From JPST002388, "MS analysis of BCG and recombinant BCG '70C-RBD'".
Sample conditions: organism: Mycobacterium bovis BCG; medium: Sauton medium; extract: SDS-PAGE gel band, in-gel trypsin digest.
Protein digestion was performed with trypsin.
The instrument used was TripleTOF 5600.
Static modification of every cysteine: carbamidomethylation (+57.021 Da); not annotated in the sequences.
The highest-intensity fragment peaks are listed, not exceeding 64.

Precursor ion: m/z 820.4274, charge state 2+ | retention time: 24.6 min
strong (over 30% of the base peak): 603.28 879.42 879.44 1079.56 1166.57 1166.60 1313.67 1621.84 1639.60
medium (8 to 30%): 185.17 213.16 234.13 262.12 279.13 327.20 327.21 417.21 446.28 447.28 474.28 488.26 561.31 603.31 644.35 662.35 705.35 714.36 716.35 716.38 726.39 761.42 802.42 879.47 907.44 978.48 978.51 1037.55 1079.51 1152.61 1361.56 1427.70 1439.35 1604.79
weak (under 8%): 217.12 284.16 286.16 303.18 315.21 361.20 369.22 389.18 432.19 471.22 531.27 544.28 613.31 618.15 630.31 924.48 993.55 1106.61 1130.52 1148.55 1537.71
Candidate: LVNFSTVYLDANQR
Est. probability: 99%
Formula: C73H114N20O23; Calculated mass: 1638.8366 Da; Share of listed intensity explained: 60%; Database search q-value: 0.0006; Residues the ladder does not order: L1-V2, Q13-R14
Fragment ions: y2 (303.18); y3 (417.21); y4 (488.26); y5 (603.28); y6 (716.38); y7 (879.44); y8 (978.51); y9 (1079.56); y10 (1166.57); y11 (1313.67); y12 (1427.70); y12++ (714.36); b2 (213.16); b3 (327.20); b4 (474.28); b5 (561.31); b6 (662.35); b7 (761.42); b8 (924.48); b9 (1037.55); b10 (1152.61); y9-H2O++ (531.27); y10-H2O (1148.55); y12-H2O++ (705.35); b5-NH3 (544.28); b6-H2O (644.35); b8-NH3 (907.44); a2 (185.17); a4 (446.28); internal NF-CO (234.13); internal NF (262.12)